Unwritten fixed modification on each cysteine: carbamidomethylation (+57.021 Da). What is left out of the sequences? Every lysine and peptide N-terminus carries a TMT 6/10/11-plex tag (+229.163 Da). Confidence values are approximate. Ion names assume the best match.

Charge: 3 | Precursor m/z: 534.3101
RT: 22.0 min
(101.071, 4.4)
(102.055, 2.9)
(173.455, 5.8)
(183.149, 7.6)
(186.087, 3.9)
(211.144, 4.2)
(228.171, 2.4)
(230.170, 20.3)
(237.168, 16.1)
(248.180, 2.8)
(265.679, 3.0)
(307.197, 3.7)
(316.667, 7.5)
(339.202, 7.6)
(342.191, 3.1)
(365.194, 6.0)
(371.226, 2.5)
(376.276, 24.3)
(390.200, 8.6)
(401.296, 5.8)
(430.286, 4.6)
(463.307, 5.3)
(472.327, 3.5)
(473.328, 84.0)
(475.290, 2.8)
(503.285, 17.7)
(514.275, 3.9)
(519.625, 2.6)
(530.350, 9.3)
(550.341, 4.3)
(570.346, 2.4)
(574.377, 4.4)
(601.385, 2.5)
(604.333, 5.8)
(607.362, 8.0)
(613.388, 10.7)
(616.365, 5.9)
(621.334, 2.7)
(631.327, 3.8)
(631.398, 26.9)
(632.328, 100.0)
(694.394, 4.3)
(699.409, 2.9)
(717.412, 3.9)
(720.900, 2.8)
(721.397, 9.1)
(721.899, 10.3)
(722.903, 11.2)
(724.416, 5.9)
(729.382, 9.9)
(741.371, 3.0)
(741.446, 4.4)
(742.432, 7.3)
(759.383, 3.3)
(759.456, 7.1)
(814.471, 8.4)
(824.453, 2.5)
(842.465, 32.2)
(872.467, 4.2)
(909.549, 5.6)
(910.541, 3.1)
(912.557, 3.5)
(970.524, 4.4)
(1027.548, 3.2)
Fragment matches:
376.276	y(1) +K
473.328	y(2) +P
237.168	y(2)²⁺
574.377	y(3) +T
631.398	y(4) +G
759.456	y(5) +Q
390.200	b(1) +C
503.285	b(2) +L
632.328	b(3) +E
729.382	b(4) +P
842.465	b(5) +L
970.524	b(6) +Q
1027.548	b(7) +G
613.388	y(4)-H2O
307.197	y(4)-H2O²⁺
741.446	y(5)-H2O
742.432	y(5)-NH3
371.226	y(5)-H2O²⁺
824.453	b(5)-H2O
475.290	a(2)
604.333	a(3)
814.471	a(5)
183.149	internal-PL-CO
186.087	internal-QG
211.144	internal-PL
339.202	internal-PLQ
101.071	imm Q
102.055	imm E
230.170	intact tag
Likeliest peptide: CLEPLQGTPK
Chance of being right: 0.99
Molecular formula: C65[13C]8H123N15[15N]2O20S
Calculated mass: 1599.9060 Da
Bonds covered: 9 of 9
Source protein: Golgi-associated RAB2 interactor protein 5B (GARIN5B, Q8N5Q1)
Position in protein: 9-18
Observed mass: 1599.908 Da
Order not shown by the fragments: none

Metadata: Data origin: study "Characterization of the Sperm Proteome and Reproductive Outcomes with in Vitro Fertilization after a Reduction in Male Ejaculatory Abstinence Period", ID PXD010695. The sample derives from Homo sapiens. The sample: material: sperm from semen; clinical group: normal. The protein sample was treated with trypsin for digestion. Acquisition: HCD on Orbitrap Fusion.